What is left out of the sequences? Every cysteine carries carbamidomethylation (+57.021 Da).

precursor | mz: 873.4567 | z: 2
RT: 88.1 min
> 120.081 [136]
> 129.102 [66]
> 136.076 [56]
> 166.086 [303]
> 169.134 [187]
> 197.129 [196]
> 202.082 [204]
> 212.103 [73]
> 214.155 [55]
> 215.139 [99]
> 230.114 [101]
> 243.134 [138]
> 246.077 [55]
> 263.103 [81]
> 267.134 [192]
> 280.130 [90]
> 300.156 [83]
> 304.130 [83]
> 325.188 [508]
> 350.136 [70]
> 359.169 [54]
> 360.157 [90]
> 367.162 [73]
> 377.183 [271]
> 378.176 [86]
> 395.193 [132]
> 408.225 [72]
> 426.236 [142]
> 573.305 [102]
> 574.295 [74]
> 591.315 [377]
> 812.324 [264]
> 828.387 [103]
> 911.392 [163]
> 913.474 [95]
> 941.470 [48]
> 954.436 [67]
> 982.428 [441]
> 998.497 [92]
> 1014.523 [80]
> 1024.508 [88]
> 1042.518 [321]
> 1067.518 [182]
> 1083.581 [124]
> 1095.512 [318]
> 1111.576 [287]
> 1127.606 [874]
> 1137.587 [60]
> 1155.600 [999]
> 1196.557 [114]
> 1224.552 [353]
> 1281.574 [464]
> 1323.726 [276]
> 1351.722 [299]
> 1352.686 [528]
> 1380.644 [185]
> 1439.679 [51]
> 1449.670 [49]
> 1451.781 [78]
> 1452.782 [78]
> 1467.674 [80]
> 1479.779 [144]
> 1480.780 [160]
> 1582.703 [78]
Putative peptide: LEGEENRITIPVQTF
Estimated probability: 99%
Modified residues: none
Chemical formula: C77H124N20O26
Calculated monoisotopic mass: 1744.8996 Da
Source protein: Glial fibrillary acidic protein (GFAP, P14136)
Residues: 370-384
Residues the ladder does not order: L1-E2, E4-R7, P11-V12
Peak annotations:
1155.600: b10
1127.606: a10
325.188: int(PVQ)
591.315: y5
1042.518: b9
166.086: y1
1351.722: b12
1323.726: a12
377.183: y3-H2O
267.134: y2
1480.780: b13 M+1
1479.779: b13
426.236: int(PVQT)
243.134: b2
120.081: imm. F
395.193: y3
828.387: b7
573.305: y5-H2O
215.139: a2
913.474: a8
1024.508: b9-H2O
300.156: b3
1014.523: a9
1452.782: a13 M+1
1451.781: a13
1137.587: b10-H2O
941.470: b8

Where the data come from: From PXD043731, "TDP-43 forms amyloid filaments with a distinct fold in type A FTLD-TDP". Derived from Homo sapiens. The digesting enzyme was chymotrypsin. Mass spectrometer Orbitrap Eclipse, fragmentation HCD.